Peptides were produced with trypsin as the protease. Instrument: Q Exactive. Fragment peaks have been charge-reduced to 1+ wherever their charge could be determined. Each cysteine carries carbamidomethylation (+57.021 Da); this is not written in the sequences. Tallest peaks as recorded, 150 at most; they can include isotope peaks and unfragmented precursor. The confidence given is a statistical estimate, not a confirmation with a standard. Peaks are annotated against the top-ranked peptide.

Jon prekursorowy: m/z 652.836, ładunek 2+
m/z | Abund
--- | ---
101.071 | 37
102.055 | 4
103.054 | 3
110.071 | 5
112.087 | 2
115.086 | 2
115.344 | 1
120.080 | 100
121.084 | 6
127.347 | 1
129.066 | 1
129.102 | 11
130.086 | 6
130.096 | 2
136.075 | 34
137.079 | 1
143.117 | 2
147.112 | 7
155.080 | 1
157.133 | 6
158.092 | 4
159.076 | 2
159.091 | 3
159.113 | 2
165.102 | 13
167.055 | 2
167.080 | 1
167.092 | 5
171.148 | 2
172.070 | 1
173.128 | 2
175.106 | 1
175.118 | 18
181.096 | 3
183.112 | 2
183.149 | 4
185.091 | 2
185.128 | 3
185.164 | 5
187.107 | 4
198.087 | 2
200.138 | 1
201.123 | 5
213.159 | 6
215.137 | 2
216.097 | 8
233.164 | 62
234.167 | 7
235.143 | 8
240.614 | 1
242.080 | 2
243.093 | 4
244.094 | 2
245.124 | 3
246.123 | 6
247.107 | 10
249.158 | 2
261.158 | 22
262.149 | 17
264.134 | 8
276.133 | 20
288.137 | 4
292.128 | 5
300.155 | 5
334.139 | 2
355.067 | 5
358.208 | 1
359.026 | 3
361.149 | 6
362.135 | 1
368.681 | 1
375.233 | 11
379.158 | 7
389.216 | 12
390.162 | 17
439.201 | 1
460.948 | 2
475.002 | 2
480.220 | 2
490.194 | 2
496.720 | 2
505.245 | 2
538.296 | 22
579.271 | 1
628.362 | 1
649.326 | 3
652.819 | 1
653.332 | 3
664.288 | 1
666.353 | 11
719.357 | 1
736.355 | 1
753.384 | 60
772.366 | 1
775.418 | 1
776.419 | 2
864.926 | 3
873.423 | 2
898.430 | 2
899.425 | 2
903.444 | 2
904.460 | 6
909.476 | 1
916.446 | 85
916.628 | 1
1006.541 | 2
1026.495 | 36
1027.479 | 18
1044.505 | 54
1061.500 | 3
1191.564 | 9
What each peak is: 175.12 y1 +R, 262.15 y2 +S, 375.23 y3 +L, 538.30 y4 +Y, 666.35 y5 +Q, 753.38 y6 +S, 916.45 y7 +Y, 1044.51 y8 +Q, 1191.56 y9 +F, 261.16 b2 +IF, 389.22 b3 +Q, 158.09 y1-NH3, 245.12 y2-NH3, 358.21 y3-NH3, 649.33 y5-NH3, 736.36 y6-NH3, 368.68 y6-NH3++, 898.43 y7-H2O, 899.43 y7-NH3, 1027.48 y8-NH3, 1026.50 b8-NH3, 233.16 a2, 173.13 internal LS-CO, 183.11 internal LS-H2O, 198.09 internal SQ-H2O, 201.12 internal LS, 216.10 internal SQ, 264.13 internal QY-CO, 276.13 internal FQ, 292.13 internal QY, 361.15 internal QYS-H2O, 379.16 internal QYS, 101.07 imm. Q, 112.09 imm. R-NH3, 120.08 imm. F, 136.08 imm. Y, 121.08 imm. F isotope, 137.08 imm. Y isotope, 234.17 a2 isotope
Suggested sequence: IFQYSQYLSR, near certain
Calculated monoisotopic mass: 1303.6561 Da | Bond coverage: 9 of 9 | Precursor neutral mass: 1303.657 Da